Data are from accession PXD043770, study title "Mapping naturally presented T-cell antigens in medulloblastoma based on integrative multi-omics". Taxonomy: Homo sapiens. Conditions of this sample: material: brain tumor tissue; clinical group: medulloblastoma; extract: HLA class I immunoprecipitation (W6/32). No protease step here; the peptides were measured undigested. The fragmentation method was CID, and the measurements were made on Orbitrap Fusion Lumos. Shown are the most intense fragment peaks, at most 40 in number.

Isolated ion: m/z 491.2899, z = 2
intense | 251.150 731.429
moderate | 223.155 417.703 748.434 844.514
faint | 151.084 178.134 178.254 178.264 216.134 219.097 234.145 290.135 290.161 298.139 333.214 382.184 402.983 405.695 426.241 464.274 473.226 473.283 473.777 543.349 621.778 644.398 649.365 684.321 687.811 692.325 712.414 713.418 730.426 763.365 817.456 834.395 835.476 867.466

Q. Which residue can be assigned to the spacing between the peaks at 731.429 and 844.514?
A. The residue mass of leucine or isoleucine (L/I) is 113.084, which matches the gap of 113.085.

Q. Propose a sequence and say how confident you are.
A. HISTPLVSK
Reliability: confident, 99%

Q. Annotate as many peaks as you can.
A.
216.134: y2-H2O
223.155: a2
234.145: y2
251.150: b2
333.214: y3
543.349: y5
644.398: y6
649.365: b6
713.418: y7-H2O
730.426: b7-H2O
731.429: y7
748.434: b7
817.456: b8-H2O
844.514: y8

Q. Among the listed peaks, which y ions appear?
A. y2, y3, y5, y6, y7 and y8.

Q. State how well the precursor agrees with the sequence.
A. Referenced to the computed m/z of 491.2900, the error is -0.2 ppm.

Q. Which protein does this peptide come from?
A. E3 ubiquitin-protein ligase pellino homolog 3 (PELI3, Q8N2H9), residues 110 to 118.